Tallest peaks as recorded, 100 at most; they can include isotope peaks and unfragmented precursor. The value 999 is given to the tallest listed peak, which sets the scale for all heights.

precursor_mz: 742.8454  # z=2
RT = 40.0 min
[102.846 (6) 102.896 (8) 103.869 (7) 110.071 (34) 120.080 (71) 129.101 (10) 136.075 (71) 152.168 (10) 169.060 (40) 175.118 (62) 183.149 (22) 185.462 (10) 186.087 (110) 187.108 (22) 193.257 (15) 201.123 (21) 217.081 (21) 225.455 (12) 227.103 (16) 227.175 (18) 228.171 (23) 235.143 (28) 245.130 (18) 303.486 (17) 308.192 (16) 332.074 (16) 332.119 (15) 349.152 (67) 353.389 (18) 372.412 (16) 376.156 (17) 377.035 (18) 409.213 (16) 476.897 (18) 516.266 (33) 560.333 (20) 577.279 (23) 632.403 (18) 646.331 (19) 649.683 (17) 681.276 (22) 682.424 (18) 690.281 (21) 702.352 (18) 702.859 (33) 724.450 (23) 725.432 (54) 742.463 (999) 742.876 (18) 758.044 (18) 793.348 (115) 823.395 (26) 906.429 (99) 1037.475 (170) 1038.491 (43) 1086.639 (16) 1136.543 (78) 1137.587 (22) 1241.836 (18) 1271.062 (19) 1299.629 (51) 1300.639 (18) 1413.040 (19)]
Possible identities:
1) GQYVMLSEC[+57.0215]LER (99%)
Modifications: carbamidomethylation on C9
Elemental formula: C62H101N17O21S2
Calculated mass: 1483.6799 Da
Matched intensity: 33%
Bonds covered: 7 of 11
Matched peaks:
136.075	imm. Y
169.060	b2-NH3
175.118	y1
186.087	b2
201.123	int(LS)
217.081	int(SE)
245.130	int(ML)
332.119	b3-NH3
349.152	b3
577.279	y4
793.348	y6
906.429	y7
1037.475	y8
1136.543	y9
1299.629	y10
1300.639	y10 M+1

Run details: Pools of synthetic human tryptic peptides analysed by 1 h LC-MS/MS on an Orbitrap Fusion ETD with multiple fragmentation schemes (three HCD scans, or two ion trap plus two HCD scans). Sample details: run type: standard. Dissociation method: HCD. The peptides are synthetic standards.